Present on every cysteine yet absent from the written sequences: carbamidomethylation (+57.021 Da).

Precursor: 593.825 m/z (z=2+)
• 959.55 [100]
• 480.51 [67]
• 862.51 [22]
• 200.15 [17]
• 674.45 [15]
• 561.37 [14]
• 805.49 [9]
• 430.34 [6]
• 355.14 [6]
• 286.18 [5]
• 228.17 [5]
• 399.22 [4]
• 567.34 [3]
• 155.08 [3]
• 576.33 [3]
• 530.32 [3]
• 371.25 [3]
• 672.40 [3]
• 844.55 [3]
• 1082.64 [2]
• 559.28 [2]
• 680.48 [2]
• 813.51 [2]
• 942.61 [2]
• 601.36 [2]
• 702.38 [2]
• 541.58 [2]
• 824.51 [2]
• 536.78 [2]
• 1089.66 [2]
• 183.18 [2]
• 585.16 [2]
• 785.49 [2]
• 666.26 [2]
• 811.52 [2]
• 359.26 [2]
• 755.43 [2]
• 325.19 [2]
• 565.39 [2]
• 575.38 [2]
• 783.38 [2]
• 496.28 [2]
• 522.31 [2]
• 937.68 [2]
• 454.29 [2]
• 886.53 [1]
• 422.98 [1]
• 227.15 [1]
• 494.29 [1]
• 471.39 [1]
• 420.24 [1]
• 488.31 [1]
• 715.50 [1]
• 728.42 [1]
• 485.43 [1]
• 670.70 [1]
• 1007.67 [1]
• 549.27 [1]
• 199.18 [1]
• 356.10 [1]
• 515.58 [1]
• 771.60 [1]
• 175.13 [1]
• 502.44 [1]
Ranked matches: {"NLPGMLMAAIR": "near certain"}
Calculated mass: 1185.6362 Da
Share of listed intensity explained: 71%
Bond coverage: 6 of 10
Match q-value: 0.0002
Precursor neutral mass: 1185.635 Da
Stretches of unproven order: N1-L2, A8-R11
What each peak is: a2 = 200.15 | b2 = 228.17 | y4 = 430.34 | y9²⁺ = 480.51 | y5 = 561.37 | y6 = 674.45 | y7 = 805.49 | y8-H2O = 844.55 | y8 = 862.51 | y9-NH3 = 942.61 | y9 = 959.55

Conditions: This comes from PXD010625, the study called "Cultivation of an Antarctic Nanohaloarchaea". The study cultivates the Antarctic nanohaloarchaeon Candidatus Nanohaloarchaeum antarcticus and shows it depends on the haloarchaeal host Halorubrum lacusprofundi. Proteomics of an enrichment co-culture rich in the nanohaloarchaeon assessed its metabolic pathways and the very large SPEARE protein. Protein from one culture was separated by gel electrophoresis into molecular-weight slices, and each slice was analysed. Conditions of this sample: run type: fraction series; organism: Candidatus Nanohaloarchaeum antarcticus with Halorubrum lacusprofundi (enrichment co-culture); material: cells (whole cell protein extract); extract: SDS-PAGE gel slice, in-gel trypsin digest; fraction: gel slice 52-95 kDa. The digest was prepared with trypsin. The spectra were recorded on Orbitrap Fusion Lumos. Low-resolution MS/MS; allow 0.5 m/z on fragment masses.